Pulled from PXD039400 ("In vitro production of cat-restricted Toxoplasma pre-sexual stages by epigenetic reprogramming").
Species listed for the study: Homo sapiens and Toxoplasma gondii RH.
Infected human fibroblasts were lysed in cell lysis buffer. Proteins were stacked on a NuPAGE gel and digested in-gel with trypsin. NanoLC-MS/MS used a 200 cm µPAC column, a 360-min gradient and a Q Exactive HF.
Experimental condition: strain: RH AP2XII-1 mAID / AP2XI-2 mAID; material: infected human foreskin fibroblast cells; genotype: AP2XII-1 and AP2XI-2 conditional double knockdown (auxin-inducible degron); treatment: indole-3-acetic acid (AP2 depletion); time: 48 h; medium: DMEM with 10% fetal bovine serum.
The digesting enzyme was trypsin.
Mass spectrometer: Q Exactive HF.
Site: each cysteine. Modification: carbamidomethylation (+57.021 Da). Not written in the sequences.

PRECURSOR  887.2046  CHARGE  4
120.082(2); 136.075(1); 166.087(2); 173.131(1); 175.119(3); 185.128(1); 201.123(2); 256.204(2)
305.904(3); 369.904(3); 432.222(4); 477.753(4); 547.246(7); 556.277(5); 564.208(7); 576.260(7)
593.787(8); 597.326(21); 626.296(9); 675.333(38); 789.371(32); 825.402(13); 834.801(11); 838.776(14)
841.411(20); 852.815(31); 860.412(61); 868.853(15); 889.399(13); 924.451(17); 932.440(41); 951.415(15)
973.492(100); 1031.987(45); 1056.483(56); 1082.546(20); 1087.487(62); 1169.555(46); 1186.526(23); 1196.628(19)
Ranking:
1. VM[Oxidation]ISEVPSLAIDLVTVYENTSVLHDEYISHR (prob. 60%)
Precursor neutral mass: 3544.789 Da
Peak labels:
120.082(2) <n/a>; 136.075(1) <imm Y>; 166.087(2) <n/a>; 173.131(1) <n/a>; 175.119(3) <y1>; 185.128(1) <n/a>; 201.123(2) <n/a>; 256.204(2) <n/a>
305.904(3) <n/a>; 369.904(3) <n/a>; 432.222(4) <n/a>; 477.753(4) <n/a>; 547.246(7) <n/a>; 556.277(5) <n/a>; 564.208(7) <n/a>; 576.260(7) <b5>
593.787(8) <n/a>; 597.326(21) <n/a>; 626.296(9) <y10-NH3++>; 675.333(38) <b6>; 789.371(32) <n/a>; 825.402(13) <n/a>; 834.801(11) <n/a>; 838.776(14) <n/a>
841.411(20) <b8-H2O>; 852.815(31) <n/a>; 860.412(61) <n/a>; 868.853(15) <n/a>; 889.399(13) <n/a>; 924.451(17) <n/a>; 932.440(41) <n/a>; 951.415(15) <n/a>
973.492(100) <n/a>; 1031.987(45) <y17++>; 1056.483(56) <y8>; 1082.546(20) <n/a>; 1087.487(62) <n/a>; 1169.555(46) <y9>; 1186.526(23) <n/a>; 1196.628(19) <n/a>